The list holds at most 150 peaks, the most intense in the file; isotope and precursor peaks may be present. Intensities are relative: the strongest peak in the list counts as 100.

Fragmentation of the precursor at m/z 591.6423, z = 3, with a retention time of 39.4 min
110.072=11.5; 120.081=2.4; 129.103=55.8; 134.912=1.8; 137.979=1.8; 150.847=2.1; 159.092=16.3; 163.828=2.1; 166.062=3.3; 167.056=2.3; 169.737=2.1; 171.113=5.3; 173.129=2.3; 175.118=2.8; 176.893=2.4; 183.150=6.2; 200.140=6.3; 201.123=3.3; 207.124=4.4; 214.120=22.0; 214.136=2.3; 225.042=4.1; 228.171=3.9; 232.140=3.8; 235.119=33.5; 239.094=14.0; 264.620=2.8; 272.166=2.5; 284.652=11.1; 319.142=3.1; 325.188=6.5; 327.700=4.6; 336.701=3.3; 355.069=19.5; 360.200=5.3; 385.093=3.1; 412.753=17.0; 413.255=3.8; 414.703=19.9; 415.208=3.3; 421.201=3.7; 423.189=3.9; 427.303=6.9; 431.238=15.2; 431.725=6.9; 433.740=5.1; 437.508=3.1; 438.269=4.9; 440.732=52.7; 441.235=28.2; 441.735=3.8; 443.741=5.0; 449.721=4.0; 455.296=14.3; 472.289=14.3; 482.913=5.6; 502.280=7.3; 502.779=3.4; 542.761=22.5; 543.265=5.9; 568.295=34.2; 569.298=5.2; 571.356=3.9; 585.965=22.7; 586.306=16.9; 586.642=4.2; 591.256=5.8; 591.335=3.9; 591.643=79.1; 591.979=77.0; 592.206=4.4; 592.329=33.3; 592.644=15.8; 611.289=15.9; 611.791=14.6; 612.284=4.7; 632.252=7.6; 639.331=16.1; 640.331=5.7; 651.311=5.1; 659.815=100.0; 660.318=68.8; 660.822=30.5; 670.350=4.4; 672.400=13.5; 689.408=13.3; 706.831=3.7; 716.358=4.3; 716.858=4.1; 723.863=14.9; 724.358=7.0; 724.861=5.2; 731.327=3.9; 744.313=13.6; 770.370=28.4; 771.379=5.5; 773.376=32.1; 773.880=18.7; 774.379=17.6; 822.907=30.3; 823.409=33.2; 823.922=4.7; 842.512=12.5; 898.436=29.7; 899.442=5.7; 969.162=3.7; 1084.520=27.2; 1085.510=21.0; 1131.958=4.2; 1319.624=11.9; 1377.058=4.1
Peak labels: 659.815 y11 2+; 591.643 precursor 3+; 591.979 precursor 3+ 13C; 660.318 y11 2+ 13C; 568.295 y5; 235.119 internal-PH; 823.409 y14 2+ 13C; 773.376 y13 2+; 660.822 y11 2+ 13C2; 822.907 y14 2+; 898.436 y8; 770.370 y7; 1084.520 y9; 585.965 precursor-NH3 3+; 542.761 y9 2+; 214.120 internal-VN; 773.880 y13 2+ 13C; 774.379 y13 2+ 13C2; 159.092 imm W; 639.331 y6; 611.289 y10 2+; 431.238 y4; 611.791 y10 2+ 13C; 455.296 b4; 689.408 b6; 110.072 imm H; 284.652 y5 2+; 502.280 b8 2+; 427.303 a4; 325.188 b3-NH3; 543.265 y9 2+ 13C; 899.442 y8 13C; 640.331 y6 13C; 771.379 y7 13C; 360.200 y3; 569.298 y5 13C; 651.311 y11-NH3 2+; 438.269 b4-NH3; 207.124 internal-PH-CO; 716.358 y12 2+; 716.858 y12 2+ 13C; 449.721 y8 2+; 228.171 b2; 232.140 y2; 421.201 internal-PHW; 502.779 b8 2+ 13C; 336.701 b6-NH3 2+; 175.118 y1
Proposed sequence: KVNIPHWQMAHAQGR [99%]
Chemical formula: C78H121N27O19S
Theoretical neutral mass: 1771.9053 Da
Mass error: -0.1 ppm
Share of listed intensity explained: 63%
Bond coverage: 14 of 14
Source protein: Apoptosis-inducing factor 3 (AIFM3, Q96NN9)
Neutral mass: 1771.905 Da
Order not shown by the fragments: none

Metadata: Biological source: Homo sapiens. The proteins underwent trypsin digestion. Fragmentation used: HCD.